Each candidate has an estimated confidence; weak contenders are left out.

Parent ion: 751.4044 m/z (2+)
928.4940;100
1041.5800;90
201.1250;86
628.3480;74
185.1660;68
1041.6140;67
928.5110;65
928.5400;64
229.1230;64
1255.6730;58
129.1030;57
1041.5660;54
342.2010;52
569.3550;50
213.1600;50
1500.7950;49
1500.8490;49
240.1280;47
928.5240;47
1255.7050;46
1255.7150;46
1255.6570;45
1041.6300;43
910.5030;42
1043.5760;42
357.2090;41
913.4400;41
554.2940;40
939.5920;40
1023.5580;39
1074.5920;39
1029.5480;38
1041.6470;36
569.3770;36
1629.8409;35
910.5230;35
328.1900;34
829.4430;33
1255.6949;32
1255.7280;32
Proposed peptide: IVEKVSGSQIVDID - good
Mods: none
Calculated monoisotopic mass: 1500.8035 Da
Backbone bonds with an ion: 7 of 13
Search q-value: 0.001
Protein: Gamma-aminobutyric acid receptor-associated protein-like 2 (GABARAPL2, P60520)
Protein's organism: Homo sapiens
Precursor neutral mass: 1500.794 Da
Peak annotations:
185.1660	a2
213.1600	b2
342.2010	b3
357.2090	b7 2+
569.3550	b5
628.3480	b12 2+
910.5030	b9-H2O
928.5110	b9
1041.5800	b10
1255.6949	b12

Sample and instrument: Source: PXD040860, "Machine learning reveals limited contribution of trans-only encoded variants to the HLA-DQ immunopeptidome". The specimen is from Homo sapiens. Sample details: run type: fraction series; strain: IHW09043; material: HLA-homozygous B lymphoblastoid cells; medium: RPMI with 15% fetal bovine serum and sodium pyruvate; extract: HLA-DQ-bound peptides (SPVL3 antibody affinity eluate); fraction: RP-HPLC fraction 20. A protease was not used on the sample before the peptides were measured. Spectrometer: TripleTOF 5600.